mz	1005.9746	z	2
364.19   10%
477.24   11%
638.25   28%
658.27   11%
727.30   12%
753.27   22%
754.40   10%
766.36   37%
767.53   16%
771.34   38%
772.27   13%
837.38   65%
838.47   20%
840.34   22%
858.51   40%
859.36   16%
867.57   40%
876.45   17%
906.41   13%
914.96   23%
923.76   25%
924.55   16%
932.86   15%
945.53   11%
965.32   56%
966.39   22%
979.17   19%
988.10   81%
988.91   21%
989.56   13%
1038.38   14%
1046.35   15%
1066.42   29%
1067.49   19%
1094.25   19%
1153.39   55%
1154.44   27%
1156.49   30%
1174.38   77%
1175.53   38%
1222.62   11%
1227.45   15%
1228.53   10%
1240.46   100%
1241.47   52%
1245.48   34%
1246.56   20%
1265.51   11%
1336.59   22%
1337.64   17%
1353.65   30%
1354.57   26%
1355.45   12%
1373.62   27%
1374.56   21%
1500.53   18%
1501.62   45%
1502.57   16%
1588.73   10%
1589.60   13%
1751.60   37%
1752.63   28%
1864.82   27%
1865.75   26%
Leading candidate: FESFFLSSTQAQQSYLQ
Chance of being right: 0.99
Precursor mass error: -1.2 ppm; Backbone bonds with an ion: 14 of 16; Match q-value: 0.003; Precursor neutral mass: 2009.935 Da; Specificity: one end was not made by the enzyme; Residues the ladder does not order: F1-S3
Identified fragments: 1240.46 y11+ | 1174.38 b10+ | 837.38 y7+ | 965.32 y8+ | 1153.39 y10+ | 1241.47 y11+ 13C | 1501.62 b13+ | 858.51 b7+ | 1175.53 b10+ 13C | 771.34 b6+ | 766.36 y6+ | 1751.60 b15+ | 1245.48 b11+ | 1353.65 y12+ | 1156.49 b10-H2O+ | 1066.42 y9+ | 638.25 y5+ | 1752.63 b15+ 13C | 1864.82 b16+ | 1373.62 b12+ | 1154.44 y10+ 13C | 1865.75 b16+ 13C | 1354.57 y12+ 13C | 1336.59 y12-NH3+ | 753.27 b6-H2O+ | 840.34 b7-H2O+ | 966.39 y8+ 13C | 1374.56 b12+ 13C | 1246.56 b11+ 13C | 838.47 y7+ 13C | 1067.49 y9+ 13C | 1500.53 y13+ | 1337.64 y12-NH3+ 13C | 1502.57 b13+ 13C | 859.36 b7+ 13C | 767.53 y6+ 13C | 1227.45 b11-H2O+ | 1046.35 b9+ | 772.27 b6+ 13C | 1589.60 b14+ 13C | 658.27 b5+ | 1588.73 b14+ | 364.19 b3+ | 754.40 b6-H2O+ 13C

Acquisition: Protease used: trypsin. Instrument used: LTQ Orbitrap Velos. Fragmentation used: CID. Fragments were measured at unit resolution, so match them within 0.5 m/z.